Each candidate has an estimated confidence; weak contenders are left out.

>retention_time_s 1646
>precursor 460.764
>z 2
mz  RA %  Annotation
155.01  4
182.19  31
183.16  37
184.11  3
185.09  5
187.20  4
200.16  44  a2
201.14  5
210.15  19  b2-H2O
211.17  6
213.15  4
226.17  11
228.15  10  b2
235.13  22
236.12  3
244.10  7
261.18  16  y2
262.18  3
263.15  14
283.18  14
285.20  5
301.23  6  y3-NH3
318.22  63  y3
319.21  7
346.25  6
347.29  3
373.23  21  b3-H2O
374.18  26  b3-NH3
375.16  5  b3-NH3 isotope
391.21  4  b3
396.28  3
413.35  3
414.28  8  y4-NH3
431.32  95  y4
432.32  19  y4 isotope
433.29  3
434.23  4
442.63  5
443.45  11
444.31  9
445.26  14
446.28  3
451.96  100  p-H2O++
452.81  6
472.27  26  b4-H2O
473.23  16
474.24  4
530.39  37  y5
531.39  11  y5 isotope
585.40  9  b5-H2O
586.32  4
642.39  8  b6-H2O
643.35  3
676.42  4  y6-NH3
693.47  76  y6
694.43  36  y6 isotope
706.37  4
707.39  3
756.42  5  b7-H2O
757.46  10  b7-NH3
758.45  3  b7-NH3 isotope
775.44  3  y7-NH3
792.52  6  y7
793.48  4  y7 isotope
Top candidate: QVYVIGNK
Match probability: 99%
PTMs: none; Bonds covered: 6 of 7; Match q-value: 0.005; Order taken from the database: N7-K8

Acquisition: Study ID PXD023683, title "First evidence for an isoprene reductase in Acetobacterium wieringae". The peptides result from digestion with trypsin. Spectra were recorded on Orbitrap Fusion Lumos using HCD fragmentation. The fragment scans are low resolution (about ±0.5 m/z).